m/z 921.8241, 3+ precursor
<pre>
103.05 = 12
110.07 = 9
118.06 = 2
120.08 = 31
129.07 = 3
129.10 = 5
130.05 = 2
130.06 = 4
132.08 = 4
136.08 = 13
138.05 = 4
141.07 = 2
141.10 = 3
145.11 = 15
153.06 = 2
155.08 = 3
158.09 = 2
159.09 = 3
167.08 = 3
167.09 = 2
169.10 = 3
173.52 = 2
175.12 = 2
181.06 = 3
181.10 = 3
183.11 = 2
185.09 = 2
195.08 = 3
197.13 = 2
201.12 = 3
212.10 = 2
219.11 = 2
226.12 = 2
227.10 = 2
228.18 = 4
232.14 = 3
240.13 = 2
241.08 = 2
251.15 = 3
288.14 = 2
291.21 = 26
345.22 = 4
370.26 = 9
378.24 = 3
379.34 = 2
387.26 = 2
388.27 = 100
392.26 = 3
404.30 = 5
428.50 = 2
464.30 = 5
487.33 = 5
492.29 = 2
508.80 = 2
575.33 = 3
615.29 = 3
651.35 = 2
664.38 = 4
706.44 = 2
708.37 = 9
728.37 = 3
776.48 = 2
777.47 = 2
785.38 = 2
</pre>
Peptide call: [+144.1021]-SLFTDLEAENDVLHC[+57.0215]VAFAVPK[+144.1021]
Posterior probability: 90%
Next best: none found
Elemental formula: C119[13C]6H195N29[15N]2O37S
Share of listed intensity explained: 61%
Source protein: Alpha-2-macroglobulin (A2M, P01023)
Location: 72-93
Taxon: Homo sapiens
Stretches of unproven order: T4-D5, L6-V16, A17-A19
Ion assignments: imm H = 110.07, imm F = 120.08, intact tag = 145.11, internal VP = 197.13, internal AF = 219.11, b1 = 232.14, internal LH = 251.15, y1 = 291.21, b2 = 345.22, y2-H2O = 370.26, y2 = 388.27, a3 = 464.30, y3 = 487.33, b3 = 492.29, b4-H2O = 575.33, b5 = 708.37, y6 = 776.48

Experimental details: The biological source of the sample is Homo sapiens. Proteins were proteolysed with trypsin. The instrument was LTQ Orbitrap, and the fragmentation method was HCD.